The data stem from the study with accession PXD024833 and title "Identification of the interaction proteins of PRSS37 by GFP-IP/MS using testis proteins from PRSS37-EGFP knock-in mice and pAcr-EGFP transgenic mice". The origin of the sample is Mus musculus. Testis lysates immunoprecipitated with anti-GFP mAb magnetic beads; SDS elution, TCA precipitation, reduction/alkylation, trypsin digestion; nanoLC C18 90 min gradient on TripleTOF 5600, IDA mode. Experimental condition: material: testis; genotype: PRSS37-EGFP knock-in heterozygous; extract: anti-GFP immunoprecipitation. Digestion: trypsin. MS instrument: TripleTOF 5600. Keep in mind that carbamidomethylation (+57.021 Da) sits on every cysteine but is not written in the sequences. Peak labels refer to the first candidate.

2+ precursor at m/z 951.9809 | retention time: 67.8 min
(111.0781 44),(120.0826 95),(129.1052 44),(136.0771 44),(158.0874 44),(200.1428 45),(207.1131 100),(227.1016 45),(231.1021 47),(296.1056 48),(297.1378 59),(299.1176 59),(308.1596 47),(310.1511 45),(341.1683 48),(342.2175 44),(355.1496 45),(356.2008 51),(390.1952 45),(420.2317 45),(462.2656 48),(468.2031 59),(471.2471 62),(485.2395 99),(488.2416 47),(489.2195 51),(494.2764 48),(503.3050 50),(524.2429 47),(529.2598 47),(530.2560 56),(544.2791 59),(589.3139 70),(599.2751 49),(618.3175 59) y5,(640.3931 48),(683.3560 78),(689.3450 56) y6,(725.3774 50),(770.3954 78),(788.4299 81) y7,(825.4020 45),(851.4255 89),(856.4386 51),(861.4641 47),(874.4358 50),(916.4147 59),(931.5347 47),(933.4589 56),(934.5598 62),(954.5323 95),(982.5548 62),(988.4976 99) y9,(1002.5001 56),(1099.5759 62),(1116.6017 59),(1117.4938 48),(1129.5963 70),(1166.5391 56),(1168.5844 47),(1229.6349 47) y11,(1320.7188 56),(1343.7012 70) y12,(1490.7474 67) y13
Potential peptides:
1. DALIM(+15.99)NLQAEVADLSQR (90%)
Monoisotopic mass: 1901.9517 Da
Precursor error: -2.3 ppm
Intensity explained: 13%
Bonds covered: 7 of 16
Species: Mus musculus
Stretches of unproven order: D1-I4, L7-Q8, A9-E10, D13-R17